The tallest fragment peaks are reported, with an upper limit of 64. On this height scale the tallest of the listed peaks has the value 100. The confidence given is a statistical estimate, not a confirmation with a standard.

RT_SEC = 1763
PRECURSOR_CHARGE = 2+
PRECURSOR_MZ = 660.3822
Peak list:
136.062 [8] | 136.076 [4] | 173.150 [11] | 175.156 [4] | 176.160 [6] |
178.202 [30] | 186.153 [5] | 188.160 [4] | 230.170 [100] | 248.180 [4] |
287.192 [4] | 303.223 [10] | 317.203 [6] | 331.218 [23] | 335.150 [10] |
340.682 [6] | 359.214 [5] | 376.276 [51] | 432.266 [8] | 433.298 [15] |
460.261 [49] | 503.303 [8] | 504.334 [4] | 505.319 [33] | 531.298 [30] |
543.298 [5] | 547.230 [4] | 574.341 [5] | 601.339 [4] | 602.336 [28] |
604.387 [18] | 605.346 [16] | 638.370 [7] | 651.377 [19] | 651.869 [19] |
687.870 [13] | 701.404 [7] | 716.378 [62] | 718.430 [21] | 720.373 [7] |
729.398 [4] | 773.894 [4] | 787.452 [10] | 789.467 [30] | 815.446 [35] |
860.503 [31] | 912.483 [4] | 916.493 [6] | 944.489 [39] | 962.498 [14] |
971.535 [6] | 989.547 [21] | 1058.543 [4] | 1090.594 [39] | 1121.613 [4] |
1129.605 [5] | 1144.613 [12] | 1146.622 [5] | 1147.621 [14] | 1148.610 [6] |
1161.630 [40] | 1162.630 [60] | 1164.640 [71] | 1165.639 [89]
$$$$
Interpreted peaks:
y1 +K(+229.16): 376.276
y2 +E: 505.319
y3 +V: 604.387
y4 +N: 718.430
y5 +A: 789.467
y6 +A: 860.503
y7 +E: 989.547
b1 +(+229.16)-T: 331.218
b2 +E: 460.261
b3 +A: 531.298
b4 +A: 602.336
b5 +N: 716.378
b6 +V: 815.446
b7 +E: 944.489
y4-NH3: 701.404
y7-H2O: 971.535
a1: 303.223
a2: 432.266
a3: 503.303
a4: 574.341
a6: 787.452
a7: 916.493
prec-H2O^2: 651.377
prec-NH3^2: 651.869
intact tag: 230.170
Top candidate: (+229.16)-TEAANVEK(+229.16) (very strong, 99%)
PTMs: a TMT 6/10/11-plex tag on the N-terminus and a TMT 6/10/11-plex tag on K8 | Calculated mass: 1318.7498 Da | Precursor error: +0.0 ppm | Intensity explained: 54% | Bond coverage: 7 of 7 | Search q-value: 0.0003 | Protein's organism: Mus musculus | Observed mass: 1318.750 Da

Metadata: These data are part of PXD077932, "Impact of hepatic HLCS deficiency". Organism(s): Mus musculus. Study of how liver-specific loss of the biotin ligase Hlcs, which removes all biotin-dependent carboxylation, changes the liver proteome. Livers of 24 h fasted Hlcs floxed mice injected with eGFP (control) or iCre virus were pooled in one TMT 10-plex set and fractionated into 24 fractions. Sample conditions: run type: fraction series; material: liver; genotype: Hlcs floxed; time: 24 h fasted; tmt mix: eGFP-injected control and iCre-injected Hlcs liver knockout; fraction: 18. Protease: trypsin. Which instrument and fragmentation? Orbitrap Fusion Lumos and HCD.